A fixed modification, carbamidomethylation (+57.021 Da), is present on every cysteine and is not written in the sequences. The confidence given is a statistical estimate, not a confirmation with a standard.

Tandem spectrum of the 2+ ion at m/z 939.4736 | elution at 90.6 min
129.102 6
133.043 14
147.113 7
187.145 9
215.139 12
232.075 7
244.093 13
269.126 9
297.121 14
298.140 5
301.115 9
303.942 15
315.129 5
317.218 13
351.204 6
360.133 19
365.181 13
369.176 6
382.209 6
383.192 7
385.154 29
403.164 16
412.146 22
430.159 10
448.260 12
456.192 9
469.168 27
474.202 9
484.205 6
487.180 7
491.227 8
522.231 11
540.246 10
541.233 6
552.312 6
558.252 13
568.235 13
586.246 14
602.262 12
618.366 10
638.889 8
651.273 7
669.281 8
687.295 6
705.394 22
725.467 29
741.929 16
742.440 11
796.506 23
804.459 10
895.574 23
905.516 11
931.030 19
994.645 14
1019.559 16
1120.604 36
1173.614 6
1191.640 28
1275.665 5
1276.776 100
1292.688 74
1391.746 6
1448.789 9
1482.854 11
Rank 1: EGGADGVTATNTVSGLMGLK
P(correct): 90%
Modified residues: none
Calculated mass: 1876.9200 Da
Precursor mass error: +6.7 ppm
Bond coverage: 15 of 19
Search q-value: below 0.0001
Protein: Dihydropyrimidine dehydrogenase [NADP(+)] (Dpyd, Q8CHR6)
Residues: 726-745
Organism: Mus musculus
Stretches of unproven order: E1-G3, G15-L16, G18-L19
Explained peaks: 129.102 [y1-H2O+], 147.113 [y1+], 244.093 [b3+], 297.121 [b4-H2O+], 301.115 [int(GGAD)], 315.129 [b4+], 317.218 [y3+], 412.146 [b5-H2O+], 430.159 [b5+], 448.260 [y4+], 469.168 [b6-H2O+], 487.180 [b6+], 558.252 [a7+], 568.235 [b7-H2O+], 586.246 [b7+], 618.366 [y6+], 669.281 [b8-H2O+], 687.295 [b8+], 705.394 [y7+], 804.459 [y8+], 905.516 [y9+], 1019.559 [y10+], 1120.604 [y11+], 1191.640 [y12+], 1275.665 [y13-NH3+], 1292.688 [y13+], 1391.746 [y14+], 1448.789 [y15+]
Probable second peptide in the scan: ELCAQPGQVVAPGALLVR, 2+, precursor 939.52. Ions: 403.164 [b3+], 474.202 [b4+], 602.262 [b5+], 725.467 [y7+], 796.506 [y8+], 895.574 [y9+], 994.645 [y10+], 1276.776 [y13+]

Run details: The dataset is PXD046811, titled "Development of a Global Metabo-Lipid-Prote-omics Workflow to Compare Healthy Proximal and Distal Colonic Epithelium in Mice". The specimen is from Mus musculus. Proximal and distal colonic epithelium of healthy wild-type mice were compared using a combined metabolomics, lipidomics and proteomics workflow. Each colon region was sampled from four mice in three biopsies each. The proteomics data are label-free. The sample: genotype: wild type; health: healthy. Proteins were subjected to digestion with trypsin. The spectra come from Q Exactive HF-X, and fragmentation was by HCD.